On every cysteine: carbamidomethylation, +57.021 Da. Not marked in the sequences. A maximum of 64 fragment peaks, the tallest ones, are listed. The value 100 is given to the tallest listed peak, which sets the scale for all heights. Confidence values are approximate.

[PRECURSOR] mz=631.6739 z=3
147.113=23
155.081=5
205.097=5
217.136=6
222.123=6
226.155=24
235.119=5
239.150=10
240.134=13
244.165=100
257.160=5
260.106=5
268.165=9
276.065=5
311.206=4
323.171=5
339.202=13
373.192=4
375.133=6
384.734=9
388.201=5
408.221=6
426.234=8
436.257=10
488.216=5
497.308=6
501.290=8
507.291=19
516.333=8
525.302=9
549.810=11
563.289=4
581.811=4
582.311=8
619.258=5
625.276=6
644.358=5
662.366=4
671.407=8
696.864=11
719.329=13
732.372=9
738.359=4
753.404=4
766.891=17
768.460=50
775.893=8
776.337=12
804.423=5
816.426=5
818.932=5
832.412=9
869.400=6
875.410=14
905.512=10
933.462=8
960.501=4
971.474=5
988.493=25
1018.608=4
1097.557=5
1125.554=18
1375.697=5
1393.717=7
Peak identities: {"147.113": "y1", "244.165": "y2", "671.407": "y7", "768.460": "y8", "384.734": "y8(2+)", "905.512": "y9", "1018.608": "y10", "753.404": "y14(2+)", "818.932": "y15(2+)", "257.160": "b2", "388.201": "b3", "501.290": "b4", "776.337": "b6", "875.410": "b7", "988.493": "b8", "1125.554": "b9", "696.864": "b12(2+)", "732.372": "b13(2+)", "775.893": "b14(2+)", "226.155": "y2-18", "239.150": "b2-18", "240.134": "b2-17", "971.474": "b8-17", "1375.697": "b12-17", "766.891": "b14-18(2+)", "816.426": "b15-18(2+)", "960.501": "a8", "1097.557": "a9", "155.081": "int PG", "235.119": "int HP", "260.106": "int QM", "268.165": "int PGL", "276.065": "int CD", "339.202": "int PGLA", "373.192": "int QMI", "375.133": "int CDV", "426.234": "int PGLAS", "488.216": "int ICDV", "525.302": "int PGLASV"}
Match: KQMICDVLHPGLASVPK
Est. probability: 99%
Elemental formula: C83H141N23O23S2
Share of listed intensity explained: 74%
Backbone bonds with an ion: 13 of 16
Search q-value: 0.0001
Source protein: 40S ribosomal protein S24 (5565624, Q8WQK7)
Location: 20-36
Taxon: Aedes aegypti

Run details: Organisms in this study: Aedes aegypti and Dengue virus. Proteins were cut into peptides with trypsin.